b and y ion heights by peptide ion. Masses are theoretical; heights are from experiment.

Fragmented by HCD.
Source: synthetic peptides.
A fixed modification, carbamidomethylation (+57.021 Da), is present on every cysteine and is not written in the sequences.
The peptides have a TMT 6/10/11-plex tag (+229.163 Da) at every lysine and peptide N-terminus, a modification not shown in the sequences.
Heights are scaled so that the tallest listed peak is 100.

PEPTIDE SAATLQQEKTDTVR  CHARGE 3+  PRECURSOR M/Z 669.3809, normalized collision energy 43
175.119 87 y1
274.187 13 y2
317.202 37 b1
375.235 100 y3
388.239 40 b2
459.276 52 b3
474.787 9 y6²⁺
490.262 9 y4
539.309 2 y7²⁺
560.324 73 b4
591.310 9 y5
603.338 2 y8²⁺
667.367 2 y9²⁺
673.408 22 b5
708.417 4 b9²⁺
723.909 3 y10²⁺
758.940 1 b10²⁺
774.433 5 y11²⁺
801.467 14 b6
809.952 3 y12²⁺
816.454 12 b11²⁺
845.470 3 y13²⁺
916.512 5 b13²⁺
929.525 5 b7
948.568 3 y6
1058.568 5 b8
1077.610 3 y7
1205.669 3 y8
1333.727 3 y9
1446.811 2 y10

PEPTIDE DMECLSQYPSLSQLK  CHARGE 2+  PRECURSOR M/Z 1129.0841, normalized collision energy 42
345.197 100 b1
376.276 68 y1
476.238 35 b2
489.360 31 y2
605.280 59 b3
617.418 12 y3
704.450 21 y4
765.311 56 b4
817.534 6 y5
878.395 26 b5
904.567 4 y6
965.427 23 b6
1001.619 21 y7
1093.486 18 b7
1164.683 3 y8
1256.549 5 b8

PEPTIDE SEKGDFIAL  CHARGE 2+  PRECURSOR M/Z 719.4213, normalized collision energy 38
132.102 2 y1
203.139 3 y2
317.202 2 b1
430.766 1 b4²⁺
446.245 3 b2
488.279 100 b5²⁺
561.324 4 y8²⁺
561.813 41 b6²⁺
618.355 27 b7²⁺
653.874 14 b8²⁺
975.551 2 b5
1122.620 2 b6

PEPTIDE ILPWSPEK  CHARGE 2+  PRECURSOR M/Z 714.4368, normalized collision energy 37
343.254 100 b1
376.276 26 y1
456.338 87 b2
486.771 4 y6²⁺
505.318 3 y2
543.313 2 y7²⁺
553.391 3 b3
602.371 70 y3
689.403 42 y4
739.470 8 b4
826.502 10 b5
875.482 12 y5
972.535 68 y6
1052.598 2 b7
1085.619 16 y7

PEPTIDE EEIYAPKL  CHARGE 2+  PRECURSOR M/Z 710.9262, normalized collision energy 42
359.213 44 b1
488.255 100 b2
489.360 8 y2
586.413 92 y3
601.339 57 b3
645.379 3 b7²⁺
657.450 27 y4
764.403 51 b4
820.513 11 y5
835.440 30 b5
933.597 2 y6
1062.640 2 y7

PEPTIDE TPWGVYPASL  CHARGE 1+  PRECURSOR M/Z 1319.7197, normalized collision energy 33
219.134 2 y2
290.171 2 y3
331.218 59 b1
387.224 23 y4
428.271 1 b2
550.287 20 y5
614.350 21 b3
671.371 60 b4
770.440 100 b5
892.456 1 y8
933.503 79 b6
989.509 15 y9
1030.556 3 b7
1101.593 7 b8
1188.625 6 b9

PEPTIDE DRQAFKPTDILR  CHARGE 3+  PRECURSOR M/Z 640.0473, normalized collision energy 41
175.119 100 y1
251.153 3 b2²⁺
288.203 7 y2
315.182 1 b3²⁺
345.197 17 b1
350.701 1 b4²⁺
401.287 80 y3
424.235 1 b5²⁺
501.298 10 b2
516.314 5 y4
536.340 3 y7²⁺
602.864 10 b6²⁺
609.874 3 y8²⁺
617.362 2 y5
629.357 3 b3
645.393 4 y9²⁺
651.390 2 b7²⁺
700.394 5 b4
701.914 5 b8²⁺
709.422 11 y10²⁺
714.414 27 y6
759.427 80 b9²⁺
787.472 8 y11²⁺
815.969 7 b10²⁺
847.462 9 b5
872.512 33 b11²⁺
1071.672 2 y7
1218.741 2 y8
1417.836 2 y10

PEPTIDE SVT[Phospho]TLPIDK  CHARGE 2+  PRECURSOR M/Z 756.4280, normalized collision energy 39
317.202 51 b1
351.223 2 y4²⁺
376.276 100 y1
416.271 22 b2
491.303 23 y2
604.387 5 y3
701.440 89 y4
814.524 9 y5
915.571 7 y6

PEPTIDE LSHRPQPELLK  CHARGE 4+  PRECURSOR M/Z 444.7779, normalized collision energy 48
241.820 3 b4³⁺
274.171 5 b5³⁺
284.176 5 b3²⁺
316.857 6 b6³⁺
343.254 18 b1
362.227 18 b4²⁺
366.247 4 y4²⁺
376.276 100 y1
410.753 11 b5²⁺
430.286 17 b2
474.782 33 b6²⁺
489.360 35 y2
523.309 3 b7²⁺
567.345 9 b3
587.830 7 b8²⁺
602.444 6 y3
723.446 1 b4

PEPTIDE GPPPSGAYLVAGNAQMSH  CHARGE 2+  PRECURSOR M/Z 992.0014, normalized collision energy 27
156.077 100 y1
243.109 88 y2
287.192 40 b1
374.149 61 y3
384.244 20 b2
481.297 4 b3
502.208 24 y4
573.245 26 y5
665.382 11 b5
687.288 8 y6
722.403 7 b6
744.309 39 y7
751.856 2 y15²⁺
793.441 25 b7
800.383 9 y16²⁺
815.346 52 y8
848.909 39 y17²⁺
914.415 17 y9
956.504 32 b8
1027.499 11 y10
1069.588 45 b9
1168.656 70 b10
1190.562 8 y11
1239.693 40 b11
1261.599 2 y12
1296.715 10 b12
1318.621 4 y13
1410.758 16 b13
1481.795 18 b14
1502.706 4 y15
1599.758 4 y16
1609.854 18 b15
1696.811 6 y17
1740.894 12 b16
1827.926 13 b17

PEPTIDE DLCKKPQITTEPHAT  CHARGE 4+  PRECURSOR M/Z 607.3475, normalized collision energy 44
120.066 16 y1
191.103 6 y2
328.162 11 y3
345.197 38 b1
425.214 7 y4
444.947 78 b5³⁺
458.281 9 b2
477.298 3 b6³⁺
488.289 9 b4²⁺
519.984 100 b7³⁺
557.679 37 b8³⁺
591.362 47 b9³⁺
618.312 4 b3
625.044 27 b10³⁺
666.917 11 b5²⁺
668.059 26 b11³⁺
700.409 11 b12³⁺
779.473 9 b7²⁺
836.015 4 b8²⁺
886.539 3 b9²⁺
937.063 2 b10²⁺
975.570 2 b4
1001.584 1 b11²⁺

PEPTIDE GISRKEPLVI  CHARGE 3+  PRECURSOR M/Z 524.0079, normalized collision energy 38
132.102 59 y1
231.170 77 y2
287.192 14 b1
322.208 27 b4²⁺
400.276 45 b2
441.307 27 y4
487.308 73 b3
500.837 18 b5²⁺
542.358 14 y7²⁺
565.358 86 b6²⁺
570.350 14 y5
585.874 14 y8²⁺
613.885 18 b7²⁺
643.409 32 b4
670.427 100 b8²⁺
719.961 27 b9²⁺
927.608 9 y6

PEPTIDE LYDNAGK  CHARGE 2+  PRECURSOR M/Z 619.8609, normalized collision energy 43
343.254 82 b1
376.276 39 y1
433.297 49 y2
504.334 32 y3
506.318 32 b2
618.377 75 y4
621.345 100 b3
733.404 33 y5
735.387 24 b4
806.425 10 b5
863.446 7 b6
896.468 28 y6

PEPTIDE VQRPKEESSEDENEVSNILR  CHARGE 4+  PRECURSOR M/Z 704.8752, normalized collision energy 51
175.119 100 y1
288.203 23 y2
307.203 3 b3²⁺
329.239 39 b1
399.589 4 b6³⁺
401.287 13 y3
442.603 3 b7³⁺
457.297 24 b2
500.624 1 b9³⁺
515.330 14 y4
543.638 4 b10³⁺
581.981 14 b11³⁺
598.879 4 b6²⁺
602.362 58 y5
613.398 7 b3
624.995 1 b12³⁺
663.401 5 b7²⁺
701.430 22 y6
706.917 3 b8²⁺
710.451 8 b4
750.433 3 b9²⁺
814.954 3 b10²⁺
830.473 6 y7
872.468 8 b11²⁺
944.516 3 y8
994.010 1 b13²⁺